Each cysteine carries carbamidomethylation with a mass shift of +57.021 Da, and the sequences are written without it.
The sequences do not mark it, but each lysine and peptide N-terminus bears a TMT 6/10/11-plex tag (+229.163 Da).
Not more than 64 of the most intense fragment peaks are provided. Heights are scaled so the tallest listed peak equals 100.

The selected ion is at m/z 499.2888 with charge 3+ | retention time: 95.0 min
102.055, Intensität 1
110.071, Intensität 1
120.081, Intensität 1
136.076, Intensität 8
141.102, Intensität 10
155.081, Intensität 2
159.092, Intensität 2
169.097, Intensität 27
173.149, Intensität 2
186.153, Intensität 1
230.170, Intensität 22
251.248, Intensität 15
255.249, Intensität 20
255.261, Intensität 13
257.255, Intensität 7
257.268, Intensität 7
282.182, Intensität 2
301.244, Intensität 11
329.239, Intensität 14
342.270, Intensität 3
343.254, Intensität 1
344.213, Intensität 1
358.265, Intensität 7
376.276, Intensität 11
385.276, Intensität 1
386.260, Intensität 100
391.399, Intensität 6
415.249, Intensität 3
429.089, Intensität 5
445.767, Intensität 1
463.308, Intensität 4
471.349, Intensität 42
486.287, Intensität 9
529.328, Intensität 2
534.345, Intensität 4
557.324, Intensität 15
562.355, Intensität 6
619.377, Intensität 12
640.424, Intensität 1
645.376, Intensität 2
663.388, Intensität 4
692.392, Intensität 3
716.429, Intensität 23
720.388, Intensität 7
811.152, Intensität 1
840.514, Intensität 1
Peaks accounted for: 102.055: E immonium, 136.076: Y immonium, 230.170: tag ion, 344.213: b1, 358.265: y1-18, 376.276: y1, 415.249: b2, 463.308: y2, 486.287: b3, 529.328: a4, 534.345: y3, 557.324: b4, 645.376: y4-18, 663.388: y4, 692.392: a5, 720.388: b5
ID: NAAAYIEASK
Est. probability: 0.99
Theoretical neutral mass: 1494.8448 Da | Precursor error: -0.1 ppm | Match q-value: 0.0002 | Protein: ATP synthase subunit d, mitochondrial (A0A3Q2EHS2)

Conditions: Sample from Cyprinodon variegatus. Experimental condition: run type: fraction series; material: liver; sex: male; TMT mix: 5 ethinyl estradiol 100 ng/L pools and 5 solvent control (DMSO) pools; time: 7 days exposure. Digestion enzyme: trypsin. Tandem mass spectra were obtained on LTQ Orbitrap Elite.